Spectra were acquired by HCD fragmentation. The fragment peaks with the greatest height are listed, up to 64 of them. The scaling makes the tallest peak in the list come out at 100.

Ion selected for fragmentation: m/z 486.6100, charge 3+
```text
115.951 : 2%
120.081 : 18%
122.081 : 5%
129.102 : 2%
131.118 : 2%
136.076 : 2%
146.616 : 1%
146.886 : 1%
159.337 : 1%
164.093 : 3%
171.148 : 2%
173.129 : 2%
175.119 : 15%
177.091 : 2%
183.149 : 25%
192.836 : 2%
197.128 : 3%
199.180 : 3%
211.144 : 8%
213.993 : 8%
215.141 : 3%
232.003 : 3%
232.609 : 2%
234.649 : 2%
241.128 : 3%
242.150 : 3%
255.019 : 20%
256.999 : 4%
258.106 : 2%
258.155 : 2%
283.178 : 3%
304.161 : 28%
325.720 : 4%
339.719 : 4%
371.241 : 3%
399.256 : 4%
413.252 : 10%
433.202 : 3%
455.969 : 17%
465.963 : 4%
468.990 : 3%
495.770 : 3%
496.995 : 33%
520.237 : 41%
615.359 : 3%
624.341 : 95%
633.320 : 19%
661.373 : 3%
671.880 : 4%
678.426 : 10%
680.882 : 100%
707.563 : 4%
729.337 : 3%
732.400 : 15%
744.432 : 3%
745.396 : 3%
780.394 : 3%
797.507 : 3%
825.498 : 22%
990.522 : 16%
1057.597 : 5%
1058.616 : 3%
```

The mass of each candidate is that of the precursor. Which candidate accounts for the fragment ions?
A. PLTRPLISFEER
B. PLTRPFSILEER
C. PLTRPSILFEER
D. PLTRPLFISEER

PLTRPLFISEER (D). b and y ions with a match: 13 for A, 10 for B, 10 for C and 17 for D.

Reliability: almost certain, 99%
Fragment assignments:
mz,ion
120.081,F immonium
175.119,y1
183.149,a2
197.128,internal LT-H2O
211.144,b2
215.141,internal LT
234.649,b4(2+)
258.155,internal TR
283.178,b5(2+)
304.161,y2
339.719,b6(2+)
371.241,internal LTR
413.252,b7(2+)
433.202,y3
495.770,y8(2+)
520.237,y4
624.341,y10(2+)
633.320,y5
671.880,y11-H2O(2+)
678.426,b6
680.882,y11(2+)
780.394,y6
797.507,a7
825.498,b7
990.522,y8